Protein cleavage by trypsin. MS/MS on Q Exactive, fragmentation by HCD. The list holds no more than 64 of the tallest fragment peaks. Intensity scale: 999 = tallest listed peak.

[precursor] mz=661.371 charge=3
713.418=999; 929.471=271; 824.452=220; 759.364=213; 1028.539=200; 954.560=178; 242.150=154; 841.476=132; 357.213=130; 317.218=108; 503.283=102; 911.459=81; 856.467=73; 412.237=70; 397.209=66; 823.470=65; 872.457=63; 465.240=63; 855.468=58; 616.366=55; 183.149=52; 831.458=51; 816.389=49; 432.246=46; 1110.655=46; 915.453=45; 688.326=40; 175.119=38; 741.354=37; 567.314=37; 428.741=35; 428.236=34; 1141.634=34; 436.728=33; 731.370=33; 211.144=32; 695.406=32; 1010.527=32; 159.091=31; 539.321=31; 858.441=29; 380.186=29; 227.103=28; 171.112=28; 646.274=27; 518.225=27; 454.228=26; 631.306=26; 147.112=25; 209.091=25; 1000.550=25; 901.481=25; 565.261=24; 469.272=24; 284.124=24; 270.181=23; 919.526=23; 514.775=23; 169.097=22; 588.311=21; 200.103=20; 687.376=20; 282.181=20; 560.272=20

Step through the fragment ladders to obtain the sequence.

The precursor's neutral mass is 1981.091 Da, given m/z 661.371 and charge 3+.

y series, read from the C-terminus, beginning at water plus a proton (19.018):
y1 147.112: +128.094 = K
y3 317.218: +170.106 = a gap that fits A + V, or G + L/I (order open)
y4 432.246: +115.028 = D
y5 503.283: +71.037 = A
y6 616.366: +113.083 = L/I
y7 713.418: +97.052 = P
y8 841.476: +128.058 = Q
y9 954.560: +113.084 = L/I
y 1110.655: +156.095 = a gap that fits R, or G + V (order open)
Gap from the last y ion to MH+: 871.44 = residues not identified by this step

The b-ion series, read from the N-terminus, with a start of 1.007 (one proton):
b2 171.112: +170.105 = a gap that fits A + V, or G + L/I (order open)
b4 397.209: +226.097 = a gap that fits E + P (order open)
b5 560.272: +163.063 = Y
b6 631.306: +71.034 = A
b7 688.326: +57.020 = G
b8 759.364: +71.038 = A
b9 872.457: +113.093 = L/I
b10 929.471: +57.014 = G
b11 1028.539: +99.068 = V
b12 1141.634: +113.095 = L/I

The steps fix (170.105 Da)(226.097 Da)YAGALGVLQPLAD(170.106 Da)K, where a mass stands for residues that they leave open. Read L as L or I.

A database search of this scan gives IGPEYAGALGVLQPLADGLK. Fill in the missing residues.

Gap 170.105 -> IG (170.106)
Gap 226.097 -> PE (226.095)
Gap 170.106 -> GL (170.106)
Calculated mass 1981.088 Da; observed 1981.091 Da.

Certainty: 0.99
Marked peaks: 147.112 [y1 +K], 317.218 [y3 +GL], 432.246 [y4 +D], 503.283 [y5 +A], 616.366 [y6 +L], 713.418 [y7 +P], 357.213 [y7^2], 841.476 [y8 +Q], 954.560 [y9 +L], 1110.655 [y11 +GV], 171.112 [b2 +IG], 397.209 [b4 +PE], 560.272 [b5 +Y], 631.306 [b6 +A], 688.326 [b7 +G], 759.364 [b8 +A], 872.457 [b9 +L], 929.471 [b10 +G], 1028.539 [b11 +V], 1141.634 [b12 +L], 695.406 [y7-H2O], 823.470 [y8-H2O], 824.452 [y8-NH3], 412.237 [y8-H2O^2], 469.272 [y9-NH3^2], 741.354 [b8-H2O], 911.459 [b10-H2O], 1010.527 [b11-H2O], 731.370 [a8], 901.481 [a10], 1000.550 [a11], 183.149 [internal PL-CO], 200.103 [internal AGA], 209.091 [internal PE-H2O], 211.144 [internal PL], 227.103 [internal PE], 242.150 [internal LQ], 270.181 [internal LGV], 282.181 [internal PLA], 284.124 [internal GPE], 454.228 [internal PLADG], 518.225 [internal PEYAG], 567.314 [internal PLADGL]